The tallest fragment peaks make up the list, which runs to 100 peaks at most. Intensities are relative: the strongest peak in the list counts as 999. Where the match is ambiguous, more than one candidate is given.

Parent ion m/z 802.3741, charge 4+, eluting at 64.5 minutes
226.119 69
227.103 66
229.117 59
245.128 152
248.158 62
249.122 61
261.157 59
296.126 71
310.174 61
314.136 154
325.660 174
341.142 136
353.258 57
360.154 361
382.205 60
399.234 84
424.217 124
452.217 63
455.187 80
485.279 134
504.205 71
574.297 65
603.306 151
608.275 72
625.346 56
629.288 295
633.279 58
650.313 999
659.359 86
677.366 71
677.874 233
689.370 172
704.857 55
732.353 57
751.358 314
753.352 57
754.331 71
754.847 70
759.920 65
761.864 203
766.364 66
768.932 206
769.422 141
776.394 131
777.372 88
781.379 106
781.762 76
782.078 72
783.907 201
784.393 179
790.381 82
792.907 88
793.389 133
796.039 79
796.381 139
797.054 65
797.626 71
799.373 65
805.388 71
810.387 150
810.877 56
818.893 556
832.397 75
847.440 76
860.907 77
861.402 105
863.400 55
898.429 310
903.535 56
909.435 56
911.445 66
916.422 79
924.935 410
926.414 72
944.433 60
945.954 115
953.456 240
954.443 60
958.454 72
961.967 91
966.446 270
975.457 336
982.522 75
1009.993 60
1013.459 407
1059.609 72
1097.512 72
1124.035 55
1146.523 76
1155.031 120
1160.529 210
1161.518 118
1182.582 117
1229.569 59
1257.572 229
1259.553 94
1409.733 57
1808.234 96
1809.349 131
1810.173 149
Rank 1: IFDENELELLM(ox)CGLGDVDVNDWREHTK (weak)
Observed mass: 3205.467 Da
Peak labels:
- 248.158: y2
- 249.122: y4-17^2
- 261.157: b2
- 650.313: y10^2
- 861.402: b7
- 863.400: y22^3
- 944.433: y24^3
- 953.456: y7-18
- 954.443: y7-17

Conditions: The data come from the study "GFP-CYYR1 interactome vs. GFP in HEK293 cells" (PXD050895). The biological material was derived from Homo sapiens. Sample details: strain: HEK293; material: cell lysate; extract: GFP-Trap affinity pull-down. Proteins were cut into peptides with trypsin. Instrument = Q Exactive HF-X; fragmentation = HCD.